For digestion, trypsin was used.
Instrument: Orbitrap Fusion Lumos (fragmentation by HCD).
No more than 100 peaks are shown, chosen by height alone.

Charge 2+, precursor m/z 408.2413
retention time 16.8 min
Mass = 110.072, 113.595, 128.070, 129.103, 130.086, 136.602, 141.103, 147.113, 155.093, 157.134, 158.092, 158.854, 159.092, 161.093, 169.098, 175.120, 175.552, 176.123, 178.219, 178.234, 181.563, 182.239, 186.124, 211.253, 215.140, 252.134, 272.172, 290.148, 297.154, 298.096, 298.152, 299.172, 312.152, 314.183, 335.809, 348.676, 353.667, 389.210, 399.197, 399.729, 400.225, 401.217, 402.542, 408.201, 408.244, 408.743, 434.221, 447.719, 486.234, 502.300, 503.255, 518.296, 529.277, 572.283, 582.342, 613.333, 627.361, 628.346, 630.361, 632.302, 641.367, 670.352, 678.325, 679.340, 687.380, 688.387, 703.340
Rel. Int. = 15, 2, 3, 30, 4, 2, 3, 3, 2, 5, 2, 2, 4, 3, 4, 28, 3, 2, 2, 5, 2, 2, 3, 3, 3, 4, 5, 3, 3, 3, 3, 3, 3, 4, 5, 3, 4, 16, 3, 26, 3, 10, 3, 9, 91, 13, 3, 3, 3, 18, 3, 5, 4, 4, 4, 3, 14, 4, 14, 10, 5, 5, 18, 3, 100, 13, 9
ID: KGQIVDR
Certainty: secure, 99%
Matched intensity: 60%
Observed mass: 814.468 Da
Annotated peaks: 687.380 (y6), 408.244 (parent²⁺), 175.120 (y1), 399.729 (parent-NH3²⁺), 502.300 (y4), 389.210 (y3), 630.361 (y5), 408.743 (parent²⁺ isotope), 688.387 (y6 isotope), 641.367 (b6), 670.352 (y6-NH3), 169.098 (b2-NH3), 314.183 (b3), 299.172 (int GQI), 186.124 (b2), 290.148 (y2), 297.154 (b3-NH3), 613.333 (y5-NH3), 176.123 (y1 isotope), 158.092 (y1-NH3)